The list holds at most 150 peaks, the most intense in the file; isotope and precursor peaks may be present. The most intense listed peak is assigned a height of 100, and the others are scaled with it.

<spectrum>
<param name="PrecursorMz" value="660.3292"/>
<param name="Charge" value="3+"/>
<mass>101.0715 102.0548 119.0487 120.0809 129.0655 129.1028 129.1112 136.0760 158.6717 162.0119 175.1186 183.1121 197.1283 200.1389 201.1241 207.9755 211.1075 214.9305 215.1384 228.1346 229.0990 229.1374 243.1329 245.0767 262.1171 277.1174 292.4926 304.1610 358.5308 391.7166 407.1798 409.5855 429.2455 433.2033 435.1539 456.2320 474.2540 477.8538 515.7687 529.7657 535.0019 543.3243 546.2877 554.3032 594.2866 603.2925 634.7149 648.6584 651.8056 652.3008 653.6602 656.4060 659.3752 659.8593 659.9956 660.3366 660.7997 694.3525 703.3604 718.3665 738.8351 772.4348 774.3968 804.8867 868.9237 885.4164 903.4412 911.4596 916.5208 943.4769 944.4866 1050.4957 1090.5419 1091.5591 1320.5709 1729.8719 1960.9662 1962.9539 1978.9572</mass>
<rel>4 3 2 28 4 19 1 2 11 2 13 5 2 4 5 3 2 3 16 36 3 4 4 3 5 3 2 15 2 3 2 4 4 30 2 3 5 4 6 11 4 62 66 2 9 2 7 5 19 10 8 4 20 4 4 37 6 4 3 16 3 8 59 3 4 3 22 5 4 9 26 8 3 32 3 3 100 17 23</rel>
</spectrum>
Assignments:
- a1, 102.0548
- Imm-F, 120.0809
- y1, 175.1186
- a2, 215.1384
- b2, 243.1329
- y2, 304.1610
- b6-H2O++, 391.7166
- y3, 433.2033
- b7-H2O++, 456.2320
- b8-H2O++, 529.7657
- y4, 546.2877
- b9-H2O++, 594.2866
- b9++, 603.2925
- b10-H2O++, 651.8056
- y6, 774.3968
- y12++, 804.8867
- y13++, 868.9237
- y7, 903.4412
- b7-H2O, 911.4596
First choice: ELKKWDEFEDILEER
Confidence: very high, 99%
PTMs: none
Molecular formula: C89H135N21O30
Calculated mass: 1977.9684 Da
Explained intensity: 35%
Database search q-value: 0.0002
Taxon: Homo sapiens

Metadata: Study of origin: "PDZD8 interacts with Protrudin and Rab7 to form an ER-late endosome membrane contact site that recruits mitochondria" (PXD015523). The sample originates from Homo sapiens. The study identifies interaction partners of the ER protein PDZD8 and of Protrudin (ZFYVE27) to characterise an ER–late endosome membrane contact site. Endogenous proteins were immunoprecipitated from crosslinked HCT116 cells with anti-PDZD8 or anti-Protrudin antibodies, or without antibody as control, in three biological replicates each, and analysed by label-free mass spectrometry. Sample conditions: strain: HCT116; material: cells; treatment: DSP crosslinking; extract: immunoprecipitation, on-bead tryptic digest. Enzyme: trypsin. Mass spectrometer: Q Exactive Plus. Note that fragments of known charge are reported as if singly charged.